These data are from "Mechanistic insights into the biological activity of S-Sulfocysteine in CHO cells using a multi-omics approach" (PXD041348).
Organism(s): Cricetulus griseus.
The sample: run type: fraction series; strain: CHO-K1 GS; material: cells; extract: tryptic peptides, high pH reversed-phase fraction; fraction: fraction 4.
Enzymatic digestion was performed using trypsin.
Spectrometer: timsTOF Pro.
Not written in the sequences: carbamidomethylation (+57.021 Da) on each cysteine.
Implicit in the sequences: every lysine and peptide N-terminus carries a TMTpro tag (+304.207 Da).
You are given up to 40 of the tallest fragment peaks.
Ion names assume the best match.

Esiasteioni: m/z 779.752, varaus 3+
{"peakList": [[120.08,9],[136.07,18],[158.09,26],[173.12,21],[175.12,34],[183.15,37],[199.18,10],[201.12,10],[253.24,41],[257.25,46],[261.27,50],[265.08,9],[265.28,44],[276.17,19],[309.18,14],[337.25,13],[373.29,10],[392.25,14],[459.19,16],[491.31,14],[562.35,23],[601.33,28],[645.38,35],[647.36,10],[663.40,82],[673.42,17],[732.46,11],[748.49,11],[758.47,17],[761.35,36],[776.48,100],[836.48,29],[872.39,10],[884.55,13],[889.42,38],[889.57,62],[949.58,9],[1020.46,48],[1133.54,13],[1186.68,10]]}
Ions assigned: 276.17 [y2]; 601.33 [y5]; 761.35 [y6]; 889.42 [y7]; 1020.46 [y8]; 1133.54 [y9]; 392.25 [b1]; 491.31 [b2]; 562.35 [b3]; 663.40 [b4]; 776.48 [b5]; 889.57 [b6]; 158.09 [y1-NH3]; 872.39 [y7-NH3]; 645.38 [b4-H2O]; 758.47 [b5-H2O]; 748.49 [a5]
Peptide call: SVATLILDSLMQCPIDTR
Conf.: 99%
Elemental formula: C94[13C]7H174N24[15N]2O32S2
Explained intensity: 54%
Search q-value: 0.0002
Observed mass: 2336.234 Da
Residues whose order the peaks leave open: L7-S9, P14-D16, T17-R18